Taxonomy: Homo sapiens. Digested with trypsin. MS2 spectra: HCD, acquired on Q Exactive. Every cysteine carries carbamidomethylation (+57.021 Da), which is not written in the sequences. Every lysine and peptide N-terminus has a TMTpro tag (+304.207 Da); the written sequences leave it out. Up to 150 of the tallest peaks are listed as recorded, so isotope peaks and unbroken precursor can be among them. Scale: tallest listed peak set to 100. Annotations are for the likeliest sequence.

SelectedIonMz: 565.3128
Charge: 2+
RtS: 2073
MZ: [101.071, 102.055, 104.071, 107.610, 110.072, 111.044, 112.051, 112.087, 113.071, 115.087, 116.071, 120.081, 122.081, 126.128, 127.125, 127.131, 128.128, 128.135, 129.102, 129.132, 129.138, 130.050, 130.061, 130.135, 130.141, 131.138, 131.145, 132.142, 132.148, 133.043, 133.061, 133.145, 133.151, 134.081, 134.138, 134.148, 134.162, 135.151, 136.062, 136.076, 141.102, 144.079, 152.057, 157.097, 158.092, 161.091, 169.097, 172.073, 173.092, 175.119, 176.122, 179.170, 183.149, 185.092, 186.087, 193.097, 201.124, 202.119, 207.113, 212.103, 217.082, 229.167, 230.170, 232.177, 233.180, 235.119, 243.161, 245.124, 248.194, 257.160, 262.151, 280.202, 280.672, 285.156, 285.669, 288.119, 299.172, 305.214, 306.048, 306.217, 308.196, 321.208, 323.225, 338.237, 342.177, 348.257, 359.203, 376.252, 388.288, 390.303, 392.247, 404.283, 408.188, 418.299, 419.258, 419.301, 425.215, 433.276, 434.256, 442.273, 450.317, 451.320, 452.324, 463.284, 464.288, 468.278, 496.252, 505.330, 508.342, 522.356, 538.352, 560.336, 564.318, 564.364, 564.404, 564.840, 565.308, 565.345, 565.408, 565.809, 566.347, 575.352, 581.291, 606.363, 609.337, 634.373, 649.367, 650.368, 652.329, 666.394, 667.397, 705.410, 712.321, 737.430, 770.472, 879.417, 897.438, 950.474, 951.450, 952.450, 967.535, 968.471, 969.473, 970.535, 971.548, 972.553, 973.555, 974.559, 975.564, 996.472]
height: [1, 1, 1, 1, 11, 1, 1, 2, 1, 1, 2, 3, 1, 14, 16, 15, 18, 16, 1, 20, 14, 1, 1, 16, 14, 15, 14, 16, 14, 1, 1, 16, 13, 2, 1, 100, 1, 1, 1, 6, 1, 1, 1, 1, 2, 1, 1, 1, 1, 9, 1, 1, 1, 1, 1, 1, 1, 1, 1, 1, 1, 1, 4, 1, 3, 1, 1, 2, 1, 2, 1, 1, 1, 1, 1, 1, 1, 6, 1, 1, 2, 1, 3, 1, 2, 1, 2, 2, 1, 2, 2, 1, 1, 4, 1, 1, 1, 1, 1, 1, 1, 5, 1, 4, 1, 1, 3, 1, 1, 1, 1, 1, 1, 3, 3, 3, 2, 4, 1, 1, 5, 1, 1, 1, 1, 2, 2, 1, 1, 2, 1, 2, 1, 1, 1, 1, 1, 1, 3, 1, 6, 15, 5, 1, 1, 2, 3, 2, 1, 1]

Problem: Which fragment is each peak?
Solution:
ion	m/z
y(1)	175.12
y(2)	262.15
y(3)	425.22
y(4)	496.25
y(6)	712.32
b(1)	418.30
b(2)	505.33
b(3)	634.37
b(4)	705.41
y(1)-NH3	158.09
y(2)-NH3	245.12
y(3)-NH3	408.19
a(1)	390.30
p^2	565.31
internal-SEA	288.12
imm E	102.06
imm R-NH3	112.09
imm Y	136.08
whole tag	305.21
reporter ion	126.13
reporter ion	127.13
reporter ion	127.13
reporter ion	128.13
reporter ion	128.14
reporter ion	129.13
reporter ion	129.14
reporter ion	130.14
reporter ion	130.14
reporter ion	131.14
reporter ion	131.15
reporter ion	132.14
reporter ion	132.15
reporter ion	133.15
reporter ion	133.15
reporter ion	134.15
reporter ion	135.15
y(1) 13C	176.12
whole tag 13C	306.22
b(1) 13C	419.30
p^2 13C	565.81

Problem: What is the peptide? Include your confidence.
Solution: LSEAYSR
Match probability: 99%